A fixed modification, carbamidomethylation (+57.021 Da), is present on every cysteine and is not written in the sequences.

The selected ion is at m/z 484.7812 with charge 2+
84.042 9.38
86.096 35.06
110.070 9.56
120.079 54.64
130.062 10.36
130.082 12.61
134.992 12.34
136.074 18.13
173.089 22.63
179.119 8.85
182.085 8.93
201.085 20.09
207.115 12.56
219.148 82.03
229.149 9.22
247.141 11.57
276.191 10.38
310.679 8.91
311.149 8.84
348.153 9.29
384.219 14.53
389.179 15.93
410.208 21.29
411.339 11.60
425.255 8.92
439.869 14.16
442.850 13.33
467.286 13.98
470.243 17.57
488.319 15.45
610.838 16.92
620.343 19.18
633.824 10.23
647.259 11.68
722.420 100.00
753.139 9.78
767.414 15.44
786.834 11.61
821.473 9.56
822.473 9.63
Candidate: FVYASLIR
Confidence in the match: highly likely
Elemental formula: C47H73N11O11; Calculated monoisotopic mass: 967.5491 Da; Precursor mass error: -1.3 ppm; Matched intensity: 46%; Backbone bonds with an ion: 3 of 7; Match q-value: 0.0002; Neutral mass: 967.548 Da; Order not fixed by the main ion series: F1-V2, S5-R8
Annotation:
- immonium L/I, 86.096
- immonium F, 120.079
- immonium Y, 136.074
- a2, 219.148
- b2, 247.141
- b3, 410.208
- y4, 488.319
- y6, 722.420

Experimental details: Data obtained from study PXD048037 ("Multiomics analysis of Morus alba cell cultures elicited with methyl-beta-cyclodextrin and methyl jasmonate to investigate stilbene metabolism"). Sample: Morus alba. Lyophilized cells washed, phenol protein extraction, methanol/ammonium acetate precipitation, trypsin digestion, C18 cleanup; Agilent 1290 UHPLC with AdvanceBio Peptide mapping column, 3-40% ACN gradient, 6550 iFunnel Q-TOF, Auto MS/MS top 20, label-free. The sample: material: suspension culture cells; extract: total protein, phenol extraction, tryptic digest. The proteins had been digested by trypsin. These are CID spectra acquired on 6550 iFunnel Q-TOF LC/MS.